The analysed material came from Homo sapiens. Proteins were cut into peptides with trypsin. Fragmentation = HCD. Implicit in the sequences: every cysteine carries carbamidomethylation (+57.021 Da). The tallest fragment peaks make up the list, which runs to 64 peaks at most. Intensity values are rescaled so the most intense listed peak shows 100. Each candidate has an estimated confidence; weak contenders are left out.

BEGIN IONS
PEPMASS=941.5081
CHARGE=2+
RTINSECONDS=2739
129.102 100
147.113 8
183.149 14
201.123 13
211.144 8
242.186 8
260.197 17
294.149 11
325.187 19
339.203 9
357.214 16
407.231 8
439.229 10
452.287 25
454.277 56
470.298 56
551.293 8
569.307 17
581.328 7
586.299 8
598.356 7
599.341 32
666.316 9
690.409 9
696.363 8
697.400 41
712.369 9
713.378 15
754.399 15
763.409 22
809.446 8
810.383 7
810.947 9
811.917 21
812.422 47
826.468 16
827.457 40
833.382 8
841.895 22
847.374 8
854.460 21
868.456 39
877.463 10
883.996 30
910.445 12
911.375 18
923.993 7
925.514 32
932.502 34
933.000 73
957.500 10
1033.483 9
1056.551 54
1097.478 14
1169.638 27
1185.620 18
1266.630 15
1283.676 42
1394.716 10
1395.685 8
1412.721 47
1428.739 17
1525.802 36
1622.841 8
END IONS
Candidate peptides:
1. DLKLENLMLDKDGHIK 50%
2. DIKLENLMLDKDGHIK 50%
The sequence fits with Ile and with Leu.
Interpreted peaks, taking the likeliest candidate:
y1 +K	147.113
y2 +I	260.197
y4 +GH	454.277
y5 +D	569.307
y6 +K	697.400
y7 +D	812.422
y8 +L	925.514
y9 +M	1056.551
y10 +L	1169.638
y11 +N	1283.676
y12 +E	1412.721
y13 +L	1525.802
y13^2	763.409
y14^2 +K	827.457
y15^2 +L	883.996
b3 +DLK	357.214
b4 +L	470.298
b5 +E	599.341
b6 +N	713.378
b7 +L	826.468
b8 +M	957.500
b10 +LD	1185.620
b12 +KD	1428.739
b14^2 +GH	811.917
b15^2 +I	868.456
y1-H2O	129.102
y2-H2O	242.186
y5-H2O	551.293
y12-H2O	1394.716
y12-NH3	1395.685
y13-H2O^2	754.399
b3-H2O	339.203
b4-H2O	452.287
b5-H2O	581.328
b6-NH3	696.363
b7-NH3	809.446
a2	201.123
prec-H2O^2	932.502
prec-NH3^2	933.000